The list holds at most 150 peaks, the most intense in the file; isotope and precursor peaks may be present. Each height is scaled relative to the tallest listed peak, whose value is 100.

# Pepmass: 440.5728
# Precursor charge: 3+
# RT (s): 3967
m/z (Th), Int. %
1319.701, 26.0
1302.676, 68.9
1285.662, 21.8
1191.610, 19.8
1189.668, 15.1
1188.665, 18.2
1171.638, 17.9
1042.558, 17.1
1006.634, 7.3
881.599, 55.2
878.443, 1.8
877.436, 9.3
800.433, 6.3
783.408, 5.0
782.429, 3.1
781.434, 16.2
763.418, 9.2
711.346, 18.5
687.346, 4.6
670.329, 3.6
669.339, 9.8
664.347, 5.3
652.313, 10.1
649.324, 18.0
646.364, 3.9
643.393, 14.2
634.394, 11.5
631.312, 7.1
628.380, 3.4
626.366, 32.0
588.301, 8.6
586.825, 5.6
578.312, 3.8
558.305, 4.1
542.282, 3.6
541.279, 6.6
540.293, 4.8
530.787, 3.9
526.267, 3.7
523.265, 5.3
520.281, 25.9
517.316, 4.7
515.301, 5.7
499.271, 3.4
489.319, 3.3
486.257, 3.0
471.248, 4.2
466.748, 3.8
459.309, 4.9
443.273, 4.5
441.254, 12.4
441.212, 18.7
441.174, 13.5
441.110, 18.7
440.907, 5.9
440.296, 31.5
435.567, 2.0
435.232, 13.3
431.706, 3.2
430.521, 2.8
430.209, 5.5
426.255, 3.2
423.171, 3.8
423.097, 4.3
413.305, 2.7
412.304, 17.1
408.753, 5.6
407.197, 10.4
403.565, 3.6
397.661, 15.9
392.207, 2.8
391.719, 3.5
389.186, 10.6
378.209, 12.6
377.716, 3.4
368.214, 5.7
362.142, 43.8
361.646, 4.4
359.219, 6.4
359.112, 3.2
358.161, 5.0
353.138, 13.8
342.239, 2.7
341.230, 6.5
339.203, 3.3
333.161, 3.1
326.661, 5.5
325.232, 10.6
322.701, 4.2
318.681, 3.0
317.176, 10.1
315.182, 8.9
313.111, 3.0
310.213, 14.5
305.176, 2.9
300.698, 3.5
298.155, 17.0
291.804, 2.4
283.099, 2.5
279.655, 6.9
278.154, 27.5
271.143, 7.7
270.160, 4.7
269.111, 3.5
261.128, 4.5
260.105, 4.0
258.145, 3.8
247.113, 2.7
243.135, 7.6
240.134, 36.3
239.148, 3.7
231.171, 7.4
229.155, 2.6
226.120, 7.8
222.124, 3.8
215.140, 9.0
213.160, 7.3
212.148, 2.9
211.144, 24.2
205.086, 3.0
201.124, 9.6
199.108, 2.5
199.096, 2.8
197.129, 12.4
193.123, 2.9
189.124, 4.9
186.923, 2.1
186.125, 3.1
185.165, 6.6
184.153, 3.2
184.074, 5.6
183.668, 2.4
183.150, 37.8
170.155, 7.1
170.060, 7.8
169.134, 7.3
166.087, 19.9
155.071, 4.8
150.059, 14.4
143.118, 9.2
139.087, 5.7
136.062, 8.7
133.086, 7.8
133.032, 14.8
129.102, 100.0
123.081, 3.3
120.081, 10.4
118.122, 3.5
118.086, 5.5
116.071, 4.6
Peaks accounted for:
150.06,y1
261.13,y2-NH3
271.14,b4-NH3 2+
278.15,y2
279.66,b4 2+
298.16,b2-NH3
315.18,b2
389.19,y3-H2O
392.21,b6-NH3 2+
407.20,y3
426.26,b3-NH3
443.27,b3
520.28,y4
540.29,b4-H2O
541.28,b4-NH3
542.28,b4-NH3 M+1
558.31,b4
631.31,y5-H2O
649.32,y5
783.41,b6-NH3
800.43,b6
877.44,y7
878.44,y7 M+1
1042.56,b8
1191.61,y9
1319.70,precursor
Sequence: KWKDIELEKM (99%)
Modified residues: none
Precursor error: +0.8 ppm
Intensity explained: 18%
Bonds covered: 9 of 9
From protein: ADP-ribosylation factor GTPase-activating protein 1 (ARFGAP1, Q8N6T3)

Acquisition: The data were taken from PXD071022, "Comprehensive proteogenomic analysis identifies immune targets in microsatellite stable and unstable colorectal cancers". Species sampled: Homo sapiens. Conditions of this sample: material: primary tumor tissue (colon); clinical group: colorectal adenocarcinoma; extract: HLA class I peptides (W6/32 immunoprecipitation). No protease step here; the peptides were measured undigested. Source instrument: Orbitrap Ascend.